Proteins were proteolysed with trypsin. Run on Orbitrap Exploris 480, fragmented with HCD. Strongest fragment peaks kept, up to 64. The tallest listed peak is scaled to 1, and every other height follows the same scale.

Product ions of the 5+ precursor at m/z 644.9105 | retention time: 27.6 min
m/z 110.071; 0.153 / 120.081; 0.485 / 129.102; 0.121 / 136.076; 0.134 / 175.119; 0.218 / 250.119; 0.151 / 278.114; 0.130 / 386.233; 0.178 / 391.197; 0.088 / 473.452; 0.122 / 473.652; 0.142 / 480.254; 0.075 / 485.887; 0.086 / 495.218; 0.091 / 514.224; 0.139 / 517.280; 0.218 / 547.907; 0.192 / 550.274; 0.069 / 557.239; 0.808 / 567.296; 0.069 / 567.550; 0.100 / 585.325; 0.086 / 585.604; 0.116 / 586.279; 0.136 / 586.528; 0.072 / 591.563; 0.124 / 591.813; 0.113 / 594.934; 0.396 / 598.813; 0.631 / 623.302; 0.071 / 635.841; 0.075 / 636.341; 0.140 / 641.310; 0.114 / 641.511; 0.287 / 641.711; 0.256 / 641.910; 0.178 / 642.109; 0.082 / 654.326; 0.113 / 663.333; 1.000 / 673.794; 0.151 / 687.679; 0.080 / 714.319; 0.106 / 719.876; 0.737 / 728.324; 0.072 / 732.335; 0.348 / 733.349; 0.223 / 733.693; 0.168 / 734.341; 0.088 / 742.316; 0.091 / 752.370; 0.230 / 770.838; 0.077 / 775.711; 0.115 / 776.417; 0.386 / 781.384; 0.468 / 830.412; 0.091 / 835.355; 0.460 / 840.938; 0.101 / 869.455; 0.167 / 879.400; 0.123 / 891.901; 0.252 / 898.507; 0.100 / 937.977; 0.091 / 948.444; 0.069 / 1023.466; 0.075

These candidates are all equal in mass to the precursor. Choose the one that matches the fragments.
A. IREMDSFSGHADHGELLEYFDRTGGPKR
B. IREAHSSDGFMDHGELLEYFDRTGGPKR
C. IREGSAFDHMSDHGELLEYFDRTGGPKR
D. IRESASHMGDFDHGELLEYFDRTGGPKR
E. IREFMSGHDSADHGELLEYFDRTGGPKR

Best fit: A

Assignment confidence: secure, 99%
Peak labels: 175.119 y1, 386.233 y7^2+, 517.280 y9^2+, 598.813 y10^2+, 663.333 y11^2+, 719.876 y12^2+, 480.254 y12^3+, 776.417 y13^2+, 840.938 y14^2+, 869.455 y15^2+, 937.977 y16^2+, 687.679 y18^3+, 752.370 y20^3+, 781.384 y21^3+, 732.335 b6, 879.400 b7, 1023.466 b9, 673.794 b12^2+, 742.316 b13^2+, 495.218 b13^3+, 770.838 b14^2+, 514.224 b14^3+, 835.355 b15^2+, 557.239 b15^3+, 891.901 b16^2+, 594.934 b16^3+, 948.444 b17^2+, 654.326 y11-H2O^2+, 714.319 b6-H2O, 641.310 parent-H2O^5+, 641.511 parent-NH3^5+, 110.071 immonium H, 120.081 immonium F, 136.076 immonium Y, 641.711 parent-NH3^5+ M+1, 641.910 parent-NH3^5+ M+2, 642.109 parent-NH3^5+ M+3